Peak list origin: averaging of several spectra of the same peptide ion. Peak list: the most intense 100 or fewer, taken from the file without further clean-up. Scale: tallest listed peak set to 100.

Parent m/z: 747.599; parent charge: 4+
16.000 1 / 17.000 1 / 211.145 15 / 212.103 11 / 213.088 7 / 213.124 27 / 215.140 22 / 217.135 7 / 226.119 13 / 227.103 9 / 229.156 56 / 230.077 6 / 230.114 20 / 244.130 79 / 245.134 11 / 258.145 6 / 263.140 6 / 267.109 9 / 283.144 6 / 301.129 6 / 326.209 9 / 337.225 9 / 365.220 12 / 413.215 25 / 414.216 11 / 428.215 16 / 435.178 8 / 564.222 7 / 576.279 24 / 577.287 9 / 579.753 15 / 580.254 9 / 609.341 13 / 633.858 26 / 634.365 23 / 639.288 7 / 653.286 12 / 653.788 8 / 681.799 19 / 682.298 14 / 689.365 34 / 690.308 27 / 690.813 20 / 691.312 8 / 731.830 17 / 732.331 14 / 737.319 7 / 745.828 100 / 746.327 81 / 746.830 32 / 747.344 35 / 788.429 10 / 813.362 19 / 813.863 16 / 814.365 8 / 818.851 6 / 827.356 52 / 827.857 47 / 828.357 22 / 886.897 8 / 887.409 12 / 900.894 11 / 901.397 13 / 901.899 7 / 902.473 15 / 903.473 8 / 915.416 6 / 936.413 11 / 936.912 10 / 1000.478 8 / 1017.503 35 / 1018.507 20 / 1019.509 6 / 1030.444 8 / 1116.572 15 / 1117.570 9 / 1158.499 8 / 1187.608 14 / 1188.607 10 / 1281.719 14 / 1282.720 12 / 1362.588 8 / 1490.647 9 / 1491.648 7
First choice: Q[-17.0265]WHETLHDQFGQYFAVDNVLYHEK
Match probability: 99%
Modified residues: cyclisation to pyroglutamate on Q1
Calculated monoisotopic mass: 2986.3675 Da
Bond coverage: 17 of 23
From protein: Polyamine aminopropyltransferase (speE, P09158)
Taxon: Escherichia coli
Order not fixed by the main ion series: Q1-H3, T5-H7, H22-K24
Peak annotations: 215.140 is internal TL, 230.077 is internal DN, 258.145 is y2-H2O, 267.109 is internal HE, 301.129 is internal YH, 413.215 is y3, 414.216 is internal LYH, 428.215 is internal VDNV, 435.178 is b3, 564.222 is b4, 576.279 is y4, 577.287 is y4 isotope, 579.753 is b9++, 580.254 is b9++ isotope, 653.286 is b10++, 653.788 is b10++ isotope, 681.799 is b11++, 682.298 is b11++ isotope, 689.365 is y5, 737.319 is b12-NH3++, 745.828 is b12++, 746.327 is b12++ isotope, 746.830 is b12++ 2nd isotope, 747.344 is b12++ 3rd isotope, 788.429 is y6, 818.851 is b13-NH3++, 827.356 is b13++, 827.857 is b13++ isotope, 828.357 is b13++ 2nd isotope, 887.409 is a7, 900.894 is b14++, 901.397 is b14++ isotope, 901.899 is b14++ 2nd isotope, 902.473 is y7, 903.473 is y7 isotope, 915.416 is b7, 936.413 is b15++, 936.912 is b15++ isotope, 1000.478 is y8-NH3, 1017.503 is y8, 1018.507 is y8 isotope, 1019.509 is y8 2nd isotope, 1030.444 is b8, 1116.572 is y9, 1117.570 is y9 isotope, 1158.499 is b9, 1187.608 is y10, 1188.607 is y10 isotope, 1362.588 is b11, 1490.647 is b12, 1491.648 is b12 isotope

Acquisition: This sample is of Escherichia coli origin. Fragmentation method: HCD.